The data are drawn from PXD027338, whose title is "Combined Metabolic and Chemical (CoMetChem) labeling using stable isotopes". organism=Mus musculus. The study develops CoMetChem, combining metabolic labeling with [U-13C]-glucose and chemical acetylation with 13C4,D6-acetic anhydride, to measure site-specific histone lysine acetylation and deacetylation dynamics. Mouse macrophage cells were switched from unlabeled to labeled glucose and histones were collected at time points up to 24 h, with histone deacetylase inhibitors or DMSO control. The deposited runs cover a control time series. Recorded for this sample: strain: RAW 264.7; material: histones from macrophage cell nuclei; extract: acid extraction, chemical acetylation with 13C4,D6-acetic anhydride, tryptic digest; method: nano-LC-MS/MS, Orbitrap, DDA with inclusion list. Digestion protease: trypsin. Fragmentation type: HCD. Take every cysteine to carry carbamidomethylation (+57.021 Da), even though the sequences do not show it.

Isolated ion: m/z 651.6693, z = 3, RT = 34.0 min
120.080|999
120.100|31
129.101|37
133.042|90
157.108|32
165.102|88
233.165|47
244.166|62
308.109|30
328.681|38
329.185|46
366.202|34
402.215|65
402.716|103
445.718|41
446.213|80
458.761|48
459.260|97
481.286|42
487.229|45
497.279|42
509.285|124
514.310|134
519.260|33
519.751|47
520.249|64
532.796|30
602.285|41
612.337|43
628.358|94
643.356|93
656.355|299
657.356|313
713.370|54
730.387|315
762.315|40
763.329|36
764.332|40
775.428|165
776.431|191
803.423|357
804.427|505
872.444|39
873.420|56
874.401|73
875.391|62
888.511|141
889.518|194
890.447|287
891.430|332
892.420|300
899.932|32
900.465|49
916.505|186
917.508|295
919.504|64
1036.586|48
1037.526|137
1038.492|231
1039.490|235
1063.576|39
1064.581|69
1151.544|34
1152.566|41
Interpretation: RPPSAFFLFCSENRPK 0.99
Elemental formula: C89H133N25O23S
Calculated mass: 1951.9727 Da
Precursor error: +6.8 ppm
Species: Mus musculus
Order not fixed by the main ion series: R1-A5, N13-R14, P15-K16
Peaks accounted for:
120.080|999 <immonium F>
120.100|31 <?>
129.101|37 <y1-H2O>
133.042|90 <immonium C(cam)>
157.108|32 <?>
165.102|88 <?>
233.165|47 <?>
244.166|62 <y2>
308.109|30 <?>
328.681|38 <b6²⁺>
329.185|46 <?>
366.202|34 <?>
402.215|65 <b7²⁺>
402.716|103 <?>
445.718|41 <y7²⁺>
446.213|80 <?>
458.761|48 <b8²⁺>
459.260|97 <?>
481.286|42 <?>
487.229|45 <internal SENR>
497.279|42 <?>
509.285|124 <b5>
514.310|134 <y4>
519.260|33 <?>
519.751|47 <?>
520.249|64 <?>
532.796|30 <?>
602.285|41 <?>
612.337|43 <?>
628.358|94 <a6>
643.356|93 <y5>
656.355|299 <b6>
657.356|313 <?>
713.370|54 <?>
730.387|315 <y6>
762.315|40 <?>
763.329|36 <?>
764.332|40 <?>
775.428|165 <a7>
776.431|191 <?>
803.423|357 <b7>
804.427|505 <?>
872.444|39 <?>
873.420|56 <?>
874.401|73 <?>
875.391|62 <?>
888.511|141 <a8>
889.518|194 <?>
890.447|287 <?>
891.430|332 <?>
892.420|300 <?>
899.932|32 <?>
900.465|49 <?>
916.505|186 <b8>
917.508|295 <?>
919.504|64 <?>
1036.586|48 <?>
1037.526|137 <?>
1038.492|231 <?>
1039.490|235 <?>
1063.576|39 <b9>
1064.581|69 <?>
1151.544|34 <?>
1152.566|41 <?>